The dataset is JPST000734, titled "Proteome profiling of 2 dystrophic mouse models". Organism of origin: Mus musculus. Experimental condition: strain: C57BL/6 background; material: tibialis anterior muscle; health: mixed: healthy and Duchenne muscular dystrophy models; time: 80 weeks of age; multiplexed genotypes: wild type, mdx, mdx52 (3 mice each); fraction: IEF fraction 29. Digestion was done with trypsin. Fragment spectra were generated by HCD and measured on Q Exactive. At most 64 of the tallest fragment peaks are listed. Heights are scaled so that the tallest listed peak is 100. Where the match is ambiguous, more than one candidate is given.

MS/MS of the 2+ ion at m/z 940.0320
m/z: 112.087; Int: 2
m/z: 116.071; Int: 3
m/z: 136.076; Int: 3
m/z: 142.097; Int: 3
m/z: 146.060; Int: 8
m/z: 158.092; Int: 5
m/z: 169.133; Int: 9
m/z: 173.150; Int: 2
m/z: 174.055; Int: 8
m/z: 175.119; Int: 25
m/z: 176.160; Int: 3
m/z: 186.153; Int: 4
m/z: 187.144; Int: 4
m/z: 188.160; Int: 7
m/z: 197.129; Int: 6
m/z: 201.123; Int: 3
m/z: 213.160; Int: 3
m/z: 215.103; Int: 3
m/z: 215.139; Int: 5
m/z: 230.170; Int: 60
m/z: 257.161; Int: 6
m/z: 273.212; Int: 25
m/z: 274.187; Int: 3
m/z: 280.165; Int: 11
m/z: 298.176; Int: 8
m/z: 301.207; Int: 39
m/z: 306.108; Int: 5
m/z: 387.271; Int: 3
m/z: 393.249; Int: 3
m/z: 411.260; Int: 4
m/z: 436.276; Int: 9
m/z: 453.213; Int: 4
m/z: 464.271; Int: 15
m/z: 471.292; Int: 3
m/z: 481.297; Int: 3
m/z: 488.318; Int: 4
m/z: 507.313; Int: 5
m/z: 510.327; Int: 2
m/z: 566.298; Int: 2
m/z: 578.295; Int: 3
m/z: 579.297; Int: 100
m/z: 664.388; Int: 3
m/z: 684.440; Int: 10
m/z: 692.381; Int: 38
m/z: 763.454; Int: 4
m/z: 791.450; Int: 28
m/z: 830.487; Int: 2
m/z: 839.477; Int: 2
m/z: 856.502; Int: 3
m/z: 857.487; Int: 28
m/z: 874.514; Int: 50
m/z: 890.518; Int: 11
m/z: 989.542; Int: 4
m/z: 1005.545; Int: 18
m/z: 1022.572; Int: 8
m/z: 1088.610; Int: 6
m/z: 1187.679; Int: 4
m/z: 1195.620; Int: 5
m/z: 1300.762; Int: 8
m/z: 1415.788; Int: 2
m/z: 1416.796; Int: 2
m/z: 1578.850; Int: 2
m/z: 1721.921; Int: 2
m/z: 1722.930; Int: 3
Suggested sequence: (tmt)-AYDLVVDW(kyn)PVTLVR
Estimated confidence: 0.90
Other contenders: none found
Molecular formula: C85[13C]4H140N19[15N]O24 | Calculated monoisotopic mass: 1878.0454 Da | Share of listed intensity explained: 89% | Cleavages seen: 12 of 13 | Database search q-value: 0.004 | Species: Mus musculus
Ion assignments: 579.297 [b3] | 230.170 [cleaved tag] | 874.514 [y7] | 301.207 [b1] | 692.381 [b4] | 791.450 [b5] | 857.487 [y7-NH3] | 175.119 [y1] | 273.212 [a1] | 1005.545 [b7] | 464.271 [b2] | 890.518 [b6] | 280.165 [int(PVT-H2O)] | 684.440 [y6] | 436.276 [a2] | 169.133 [int(PV-CO)] | 1300.762 [y11] | 298.176 [int(PVT)] | 257.161 [y2-NH3] | 1088.610 [y9] | 197.129 [int(PV)] | 1195.620 [b8] | 215.139 [int(TL)] | 306.108 [int(DW(kyn))] | 158.092 [y1-NH3] | 763.454 [a5] | 411.260 [int(PVTL)] | 989.542 [y8] | 187.144 [int(TL-CO)] | 488.318 [y4] | 1187.679 [y10] | 387.271 [y3] | 274.187 [y2] | 664.388 [a4] | 215.103 [int(VD)] | 213.160 [int(LV)] | 136.076 [immonium Y] | 201.123 [int(VT)] | 856.502 [y7-H2O] | 471.292 [y4-NH3] | 1416.796 [y12 13C] | 1415.788 [y12] | 1578.850 [y13] | 510.327 [int(PVTLV)] | 112.087 [immonium R-NH3]